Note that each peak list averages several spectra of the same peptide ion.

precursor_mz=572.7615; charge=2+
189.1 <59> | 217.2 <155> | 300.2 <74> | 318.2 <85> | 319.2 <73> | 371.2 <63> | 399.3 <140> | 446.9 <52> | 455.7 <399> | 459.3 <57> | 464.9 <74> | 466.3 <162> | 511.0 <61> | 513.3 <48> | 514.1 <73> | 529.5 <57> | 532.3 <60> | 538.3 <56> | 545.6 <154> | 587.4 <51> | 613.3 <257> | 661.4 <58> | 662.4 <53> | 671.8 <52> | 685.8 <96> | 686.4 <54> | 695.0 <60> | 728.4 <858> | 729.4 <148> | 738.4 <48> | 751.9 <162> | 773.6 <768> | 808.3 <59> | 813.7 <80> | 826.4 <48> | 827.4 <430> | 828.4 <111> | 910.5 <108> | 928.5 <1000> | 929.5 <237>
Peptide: SETVDFFGDK [very high, 99%]
Mods: none
Elemental formula: C51H73N11O19
Intensity explained: 63%
Source protein: Biotin sulfoxide reductase (bisC, P20099)
Protein positions: 226-235
Protein's organism: Escherichia coli
Residues the ladder does not order: G8-K10
Identified fragments:
189.1	a2
217.2	b2
300.2	b3-18
318.2	b3
319.2	y3
399.3	b4-18
464.9	y8(2+)
466.3	y4
529.5	y9(2+)
532.3	b5
613.3	y5
661.4	b6-18
728.4	y6
729.4	y6 iso1
826.4	b7
827.4	y7
828.4	y7 iso1
910.5	y8-18
928.5	y8
929.5	y8 iso1

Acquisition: Sample species: Escherichia coli. Peptides were fragmented with CID. Low-resolution MS/MS; allow 0.5 m/z on fragment masses.